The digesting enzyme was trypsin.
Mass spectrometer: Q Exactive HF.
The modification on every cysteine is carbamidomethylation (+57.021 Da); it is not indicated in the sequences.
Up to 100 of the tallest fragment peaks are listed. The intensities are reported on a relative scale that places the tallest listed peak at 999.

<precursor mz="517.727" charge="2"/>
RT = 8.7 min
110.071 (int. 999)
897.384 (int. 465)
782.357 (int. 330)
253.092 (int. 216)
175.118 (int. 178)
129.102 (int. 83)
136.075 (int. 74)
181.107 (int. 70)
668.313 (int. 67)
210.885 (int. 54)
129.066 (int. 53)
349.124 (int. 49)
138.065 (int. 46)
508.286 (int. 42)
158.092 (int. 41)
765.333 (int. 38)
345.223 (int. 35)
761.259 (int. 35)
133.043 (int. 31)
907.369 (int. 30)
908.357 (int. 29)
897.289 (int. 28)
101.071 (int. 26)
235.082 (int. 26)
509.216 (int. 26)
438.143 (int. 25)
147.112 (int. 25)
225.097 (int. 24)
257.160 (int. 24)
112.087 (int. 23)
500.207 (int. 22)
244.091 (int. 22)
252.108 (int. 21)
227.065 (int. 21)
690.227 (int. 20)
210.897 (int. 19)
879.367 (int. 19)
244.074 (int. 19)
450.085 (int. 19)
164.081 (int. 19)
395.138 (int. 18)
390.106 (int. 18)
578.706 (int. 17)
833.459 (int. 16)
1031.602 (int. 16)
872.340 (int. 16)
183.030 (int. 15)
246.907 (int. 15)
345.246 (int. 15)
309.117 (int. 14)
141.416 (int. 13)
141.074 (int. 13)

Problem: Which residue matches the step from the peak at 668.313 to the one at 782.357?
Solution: Gap: 114.044 | Match: asparagine (N) | Residue mass: 114.043

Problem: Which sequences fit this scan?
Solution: HDNCYAVR, 0.99

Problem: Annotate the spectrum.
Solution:
- 110.071: H immonium
- 112.087: R-NH3 immonium
- 133.043: C(cam) immonium
- 136.075: Y immonium
- 158.092: y1-NH3
- 175.118: y1
- 225.097: a2
- 235.082: b2-H2O
- 253.092: b2
- 257.160: y2-NH3
- 345.223: y3
- 349.124: b3-H2O
- 390.106: internal-DNC
- 395.138: internal-CYA
- 438.143: internal-NCY
- 508.286: y4
- 509.216: parent-NH3 2+
- 668.313: y5
- 690.227: b5
- 761.259: b6
- 765.333: y6-NH3
- 782.357: y6
- 879.367: y7-H2O
- 897.384: y7

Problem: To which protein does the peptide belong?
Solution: phosphoenolpyruvate carboxykinase (GTP) (LOC116303070, A0A6P8IMW7, Actinia tenebrosa), residues 93 to 100.

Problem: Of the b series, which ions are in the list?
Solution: b2, b5 and b6.

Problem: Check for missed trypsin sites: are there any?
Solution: None.

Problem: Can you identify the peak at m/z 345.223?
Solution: m/z: 345.223 | Ion: y3 | Description: the last 3 residues (AVR), charge 1+